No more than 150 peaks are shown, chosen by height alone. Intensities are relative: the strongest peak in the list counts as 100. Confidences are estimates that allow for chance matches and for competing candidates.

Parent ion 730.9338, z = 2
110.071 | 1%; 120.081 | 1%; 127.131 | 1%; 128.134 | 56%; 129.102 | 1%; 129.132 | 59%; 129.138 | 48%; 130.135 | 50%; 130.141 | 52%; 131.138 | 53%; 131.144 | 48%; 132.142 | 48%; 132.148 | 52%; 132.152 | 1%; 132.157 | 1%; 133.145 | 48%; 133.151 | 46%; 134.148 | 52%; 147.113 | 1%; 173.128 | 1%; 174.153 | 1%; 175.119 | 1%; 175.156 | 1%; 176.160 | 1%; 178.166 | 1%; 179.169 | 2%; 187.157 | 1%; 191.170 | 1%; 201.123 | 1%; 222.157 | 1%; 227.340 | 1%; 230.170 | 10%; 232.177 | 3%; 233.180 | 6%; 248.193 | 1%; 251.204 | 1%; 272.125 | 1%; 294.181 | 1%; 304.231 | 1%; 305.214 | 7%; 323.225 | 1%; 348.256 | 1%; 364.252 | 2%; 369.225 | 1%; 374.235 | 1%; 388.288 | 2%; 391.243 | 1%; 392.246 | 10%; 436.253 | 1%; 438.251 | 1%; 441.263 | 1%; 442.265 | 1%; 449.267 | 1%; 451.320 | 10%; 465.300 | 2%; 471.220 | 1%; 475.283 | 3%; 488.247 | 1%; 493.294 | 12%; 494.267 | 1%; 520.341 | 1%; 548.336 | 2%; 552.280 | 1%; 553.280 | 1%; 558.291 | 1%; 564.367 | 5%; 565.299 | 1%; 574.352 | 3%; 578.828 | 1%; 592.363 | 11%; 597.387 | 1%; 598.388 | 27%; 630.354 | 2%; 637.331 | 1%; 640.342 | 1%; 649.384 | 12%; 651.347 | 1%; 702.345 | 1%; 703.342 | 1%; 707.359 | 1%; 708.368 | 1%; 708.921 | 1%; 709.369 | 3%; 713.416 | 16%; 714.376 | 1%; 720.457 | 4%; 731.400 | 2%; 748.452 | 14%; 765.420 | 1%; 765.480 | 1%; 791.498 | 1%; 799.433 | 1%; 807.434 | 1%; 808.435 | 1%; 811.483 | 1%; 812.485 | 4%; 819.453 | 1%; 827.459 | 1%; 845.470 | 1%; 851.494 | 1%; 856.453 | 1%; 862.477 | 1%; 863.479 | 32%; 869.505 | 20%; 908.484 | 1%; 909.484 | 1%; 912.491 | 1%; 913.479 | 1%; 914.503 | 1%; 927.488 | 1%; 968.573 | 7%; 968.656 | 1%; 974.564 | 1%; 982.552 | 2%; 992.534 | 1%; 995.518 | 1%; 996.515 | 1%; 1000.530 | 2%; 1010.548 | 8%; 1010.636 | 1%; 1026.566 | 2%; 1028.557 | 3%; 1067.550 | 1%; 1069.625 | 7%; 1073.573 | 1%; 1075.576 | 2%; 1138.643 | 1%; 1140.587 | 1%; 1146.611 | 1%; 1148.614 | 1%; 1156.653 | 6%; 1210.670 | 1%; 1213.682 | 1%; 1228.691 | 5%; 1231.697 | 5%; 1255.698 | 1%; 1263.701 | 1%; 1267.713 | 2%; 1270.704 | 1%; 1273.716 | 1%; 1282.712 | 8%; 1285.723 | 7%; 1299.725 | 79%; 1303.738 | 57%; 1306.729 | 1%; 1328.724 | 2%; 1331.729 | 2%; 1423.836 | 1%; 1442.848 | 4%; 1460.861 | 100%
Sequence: [TMTpro]-STVGVDFK[TMTpro]
Est. probability: 99%
Mass error: -0.1 ppm; Share of listed intensity explained: 78%; Bond coverage: 7 of 7; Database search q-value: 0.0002; Source protein: Ras-related protein Rab-12 (Rab12, P35284); Location: 72-79
Annotated peaks:
* 120.081 = imm(F)
* 127.131 = reporter
* 128.134 = reporter
* 129.132 = reporter
* 129.138 = reporter
* 130.135 = reporter
* 130.141 = reporter
* 131.138 = reporter
* 131.144 = reporter
* 132.142 = reporter
* 132.148 = reporter
* 132.152 = reporter
* 133.145 = reporter
* 133.151 = reporter
* 134.148 = reporter
* 272.125 = int. GVD
* 305.214 = tag ion
* 364.252 = a1
* 392.246 = b1
* 451.320 = y1
* 465.300 = a2
* 475.283 = b2-H2O
* 493.294 = b2
* 564.367 = a3
* 574.352 = b3-H2O
* 592.363 = b3
* 598.388 = y2
* 649.384 = b4
* 713.416 = y3
* 720.457 = a5
* 748.452 = b5
* 812.485 = y4
* 845.470 = b6-H2O
* 851.494 = y5-H2O
* 863.479 = b6
* 869.505 = y5
* 968.573 = y6
* 982.552 = a7
* 992.534 = b7-H2O
* 1010.548 = b7
* 1069.625 = y7
* 1460.861 = precursor

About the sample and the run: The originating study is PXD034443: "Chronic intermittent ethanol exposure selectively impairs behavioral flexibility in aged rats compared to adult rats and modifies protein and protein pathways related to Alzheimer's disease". The origin of the sample is Rattus norvegicus. The sample: material: hippocampus; time: aged (70 weeks old at start); tmt mix: ethanol gavage and water gavage rats; fraction: 6. The proteins underwent trypsin digestion. What were the spectra measured on? Q Exactive HF.